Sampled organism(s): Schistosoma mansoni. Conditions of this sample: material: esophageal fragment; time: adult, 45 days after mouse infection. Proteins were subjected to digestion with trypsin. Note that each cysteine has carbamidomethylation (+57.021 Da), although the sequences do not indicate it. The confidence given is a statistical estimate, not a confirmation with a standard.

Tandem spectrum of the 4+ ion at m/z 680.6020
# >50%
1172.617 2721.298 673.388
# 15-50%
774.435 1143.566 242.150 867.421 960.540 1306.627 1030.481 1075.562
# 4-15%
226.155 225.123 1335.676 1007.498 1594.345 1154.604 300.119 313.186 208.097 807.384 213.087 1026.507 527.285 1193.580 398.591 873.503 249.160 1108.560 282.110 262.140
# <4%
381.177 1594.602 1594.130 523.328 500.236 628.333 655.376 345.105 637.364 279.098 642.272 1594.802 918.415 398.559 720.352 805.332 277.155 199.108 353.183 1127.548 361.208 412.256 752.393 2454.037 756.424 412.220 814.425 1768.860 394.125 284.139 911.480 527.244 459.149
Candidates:
#1 LQPKPTVNDDYLYPDSVTPSKVDK (confidence 90%)
Explained intensity: 62%; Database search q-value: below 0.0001; From protein: Putative rhoptry associated membrane antigen (A0A3Q0KHA7)
Ion assignments:
262.14 y2
361.21 y3
673.39 y6
774.44 y7
873.50 y8
960.54 y9
1075.56 y10
1172.62 y11
1335.68 y12
242.15 b2
1108.56 b10
655.38 y6-H2O
756.42 y7-H2O
1154.60 y11-H2O
1594.80 y14-NH3
225.12 b2-NH3
199.11 internal-PT
213.09 internal-PD
226.16 internal-PK
249.16 internal-YL-CO
277.16 internal-YL
279.10 internal-DY
282.11 internal-PDS-H2O
300.12 internal-PDS
313.19 internal-PSK
345.11 internal-NDD
394.13 internal-DDY
412.22 internal-PTVN
412.26 internal-PSKV
500.24 internal-PDSVT
523.33 internal-PKPTV
527.24 internal-PTVND
527.29 internal-PSKVD
637.36 internal-PKPTVN
642.27 internal-PTVNDD